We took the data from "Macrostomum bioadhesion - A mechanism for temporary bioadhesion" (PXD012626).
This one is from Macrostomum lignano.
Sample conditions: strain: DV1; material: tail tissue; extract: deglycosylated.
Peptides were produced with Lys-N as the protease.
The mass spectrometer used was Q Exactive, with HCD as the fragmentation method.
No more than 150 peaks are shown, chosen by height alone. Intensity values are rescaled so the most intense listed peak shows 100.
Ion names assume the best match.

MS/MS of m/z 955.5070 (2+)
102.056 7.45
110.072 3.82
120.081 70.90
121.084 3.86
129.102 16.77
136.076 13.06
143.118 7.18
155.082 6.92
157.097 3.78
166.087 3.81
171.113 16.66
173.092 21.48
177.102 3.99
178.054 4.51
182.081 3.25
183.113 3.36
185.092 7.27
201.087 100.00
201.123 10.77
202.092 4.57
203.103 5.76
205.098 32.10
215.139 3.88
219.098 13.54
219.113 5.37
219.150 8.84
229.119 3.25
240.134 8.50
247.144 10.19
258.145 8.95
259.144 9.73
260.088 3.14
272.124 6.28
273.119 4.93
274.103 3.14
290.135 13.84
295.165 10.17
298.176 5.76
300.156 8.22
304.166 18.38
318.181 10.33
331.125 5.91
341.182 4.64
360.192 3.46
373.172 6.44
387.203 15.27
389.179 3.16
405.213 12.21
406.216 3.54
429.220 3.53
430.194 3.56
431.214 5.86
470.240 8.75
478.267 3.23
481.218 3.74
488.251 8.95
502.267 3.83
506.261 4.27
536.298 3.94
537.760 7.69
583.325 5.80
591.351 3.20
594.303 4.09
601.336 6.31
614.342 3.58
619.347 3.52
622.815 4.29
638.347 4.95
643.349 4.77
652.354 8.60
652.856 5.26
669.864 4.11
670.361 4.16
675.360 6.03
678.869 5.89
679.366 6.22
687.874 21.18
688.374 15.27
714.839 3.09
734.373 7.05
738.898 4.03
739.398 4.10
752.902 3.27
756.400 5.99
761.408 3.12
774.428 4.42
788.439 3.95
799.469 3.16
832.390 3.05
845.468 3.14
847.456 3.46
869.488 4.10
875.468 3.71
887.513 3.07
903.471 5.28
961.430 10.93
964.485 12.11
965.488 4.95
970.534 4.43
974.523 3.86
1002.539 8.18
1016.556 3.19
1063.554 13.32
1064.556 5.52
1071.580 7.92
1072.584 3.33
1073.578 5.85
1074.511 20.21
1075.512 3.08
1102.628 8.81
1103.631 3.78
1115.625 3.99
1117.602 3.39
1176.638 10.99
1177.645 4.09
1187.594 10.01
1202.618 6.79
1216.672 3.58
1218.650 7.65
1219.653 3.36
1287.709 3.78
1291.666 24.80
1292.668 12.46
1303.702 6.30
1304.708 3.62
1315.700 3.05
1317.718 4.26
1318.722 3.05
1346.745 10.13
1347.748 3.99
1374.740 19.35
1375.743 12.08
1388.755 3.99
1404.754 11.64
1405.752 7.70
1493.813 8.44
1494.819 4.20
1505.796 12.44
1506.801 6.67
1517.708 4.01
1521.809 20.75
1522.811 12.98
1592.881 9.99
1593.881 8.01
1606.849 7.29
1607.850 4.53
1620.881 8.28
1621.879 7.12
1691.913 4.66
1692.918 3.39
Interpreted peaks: 102.056 = imm E, 120.081 = imm F, 121.084 = imm F isotope, 129.102 = int GV-CO, 143.118 = int VA-CO, 157.097 = int GV, 171.113 = int VA, 177.102 = a2, 183.113 = int VT-H2O, 185.092 = int TT-H2O, 201.087 = y2-H2O, 201.123 = int VT, 202.092 = y2-H2O isotope, 203.103 = int TT, 205.098 = b2, 215.139 = int TL, 219.098 = y2, 219.113 = int AF, 219.150 = int FV-CO, 229.119 = int LD, 240.134 = int GVT-H2O, 247.144 = int FV, 258.145 = int GVT, 272.124 = y3-H2O, 273.119 = int SNA, 290.135 = y3, 300.156 = int VAE, 304.166 = b3, 318.181 = int AFV, 387.203 = b4-H2O, 405.213 = b4, 406.216 = b4 isotope, 429.220 = int RSNA, 431.214 = int TTLD, 478.267 = a5, 488.251 = b5-H2O, 506.261 = b5, 591.351 = a6, 601.336 = b6-H2O, 619.347 = b6, 643.349 = b12-H2O++, 652.354 = b12++, 652.856 = b12++ isotope, 678.869 = b13-H2O++, 679.366 = b13-NH3++, 687.874 = b13++, 688.374 = b13++ isotope, 734.373 = b7, 761.408 = b14++, 847.456 = b8, 964.485 = y9, 965.488 = y9 isotope, 1063.554 = y10, 1064.556 = y10 isotope, 1102.628 = b10, 1103.631 = b10 isotope, 1176.638 = y11, 1177.645 = y11 isotope, 1291.666 = y12, 1292.668 = y12 isotope, 1303.702 = b12, 1304.708 = b12 isotope, 1346.745 = a13, 1347.748 = a13 isotope, 1374.740 = b13, 1375.743 = b13 isotope, 1404.754 = y13, 1405.752 = y13 isotope, 1493.813 = a14, 1494.819 = a14 isotope, 1505.796 = y14, 1506.801 = y14 isotope, 1521.809 = b14, 1522.811 = b14 isotope, 1592.881 = a15, 1593.881 = a15 isotope, 1606.849 = y15, 1607.850 = y15 isotope, 1620.881 = b15, 1621.879 = b15 isotope, 1691.913 = b16, 1692.918 = b16 isotope
Possible peptides:
  FGVTTLDIVRSNAFVAEA [0.99]
Modified residues: none; Theoretical neutral mass: 1908.9945 Da; Explained intensity: 70%; Bonds covered: 14 of 17; Neutral mass: 1908.999 Da; Specificity: one end was not made by the enzyme; Residues the ladder does not order: F1-G2, S11-N12, E17-A18